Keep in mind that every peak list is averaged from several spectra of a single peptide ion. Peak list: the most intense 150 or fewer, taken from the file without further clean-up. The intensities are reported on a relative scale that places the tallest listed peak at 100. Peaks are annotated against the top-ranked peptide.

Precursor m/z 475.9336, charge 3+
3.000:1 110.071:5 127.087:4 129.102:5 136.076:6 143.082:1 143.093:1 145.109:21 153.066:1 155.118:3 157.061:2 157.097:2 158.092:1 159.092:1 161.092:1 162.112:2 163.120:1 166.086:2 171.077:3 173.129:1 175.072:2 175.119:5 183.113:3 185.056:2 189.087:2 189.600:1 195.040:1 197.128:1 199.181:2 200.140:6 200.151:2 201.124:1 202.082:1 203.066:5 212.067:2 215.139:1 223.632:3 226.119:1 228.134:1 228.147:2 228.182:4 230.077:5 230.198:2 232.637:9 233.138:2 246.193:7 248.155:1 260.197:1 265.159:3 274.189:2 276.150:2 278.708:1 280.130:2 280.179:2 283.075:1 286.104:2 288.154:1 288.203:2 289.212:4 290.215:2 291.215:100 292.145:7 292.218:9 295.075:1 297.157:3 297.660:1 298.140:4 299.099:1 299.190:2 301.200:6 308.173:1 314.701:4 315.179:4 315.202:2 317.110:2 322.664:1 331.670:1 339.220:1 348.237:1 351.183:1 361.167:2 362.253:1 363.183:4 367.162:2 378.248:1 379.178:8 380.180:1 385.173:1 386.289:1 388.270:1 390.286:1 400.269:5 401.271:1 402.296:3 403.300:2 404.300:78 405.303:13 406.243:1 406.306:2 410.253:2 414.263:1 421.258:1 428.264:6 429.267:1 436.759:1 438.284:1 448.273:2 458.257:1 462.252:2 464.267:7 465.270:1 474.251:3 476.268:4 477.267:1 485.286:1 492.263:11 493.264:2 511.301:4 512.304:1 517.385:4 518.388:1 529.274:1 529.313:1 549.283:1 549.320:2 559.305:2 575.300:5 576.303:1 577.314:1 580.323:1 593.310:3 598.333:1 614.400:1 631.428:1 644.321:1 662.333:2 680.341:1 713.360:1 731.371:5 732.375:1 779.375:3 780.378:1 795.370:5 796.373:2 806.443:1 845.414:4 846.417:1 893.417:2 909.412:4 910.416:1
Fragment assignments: 291.215 y1, 404.300 y2, 145.109 tag ion, 405.303 y2+i, 492.263 b3, 292.218 y1+i, 379.178 b2, 292.145 b1, 464.267 a3, 428.264 b3-CH4SO, 200.140 internal-NI-CO, 575.300 b4-H2O, 203.066 internal-SD, 230.077 internal-DN, 795.370 b6, 731.371 b6-CH4SO, 845.414 b7-CH4SO, 517.385 y3, 909.412 b7, 315.179 b2-CH4SO, 183.113 internal-SI-H2O, 474.251 b3-H2O, 171.077 internal-TS-H2O, 593.310 b4, 185.056 internal-SD-H2O, 493.264 b3+i, 317.110 internal-SDN, 361.167 b2-H2O, 175.072 internal-SD-CO, 189.087 internal-TS, 662.333 b5-H2O, 796.373 b6+i, 274.189 y1-NH3, 406.306 y2+2i, 161.092 internal-TS-CO, 351.183 a2, 529.313 b4-CH4SO, 380.180 b2+i, 228.134 internal-NI, 732.375 b6-CH4SO+i, 846.417 b7-CH4SO+i, 576.303 b4-H2O+i, 910.416 b7+i, 386.289 y2-H2O, 465.270 a3+i, 215.139 internal-IT, 173.129 internal-SI-CO, 429.267 b3-CH4SO+i, 614.400 y4-NH3, 197.128 internal-IT-H2O, 201.124 internal-SI, 518.388 y3+i, 631.428 y4, 299.099 internal-SDN-H2O, 680.341 b5, 202.082 internal-DN-CO
First choice: [iTRAQ4plex]-M[Oxidation]SITSDNILK[iTRAQ4plex], 0.99
Modified residues: an iTRAQ 4-plex tag on the N-terminus, oxidation on M1 and an iTRAQ 4-plex tag on K10
Chemical formula: C55[13C]6H108N14[15N]2O20S
Theoretical neutral mass: 1424.7789 Da
Bonds covered: 9 of 9
Order taken from the database: none

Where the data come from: The specimen is from Plasmodium falciparum. Fragmentation method: HCD.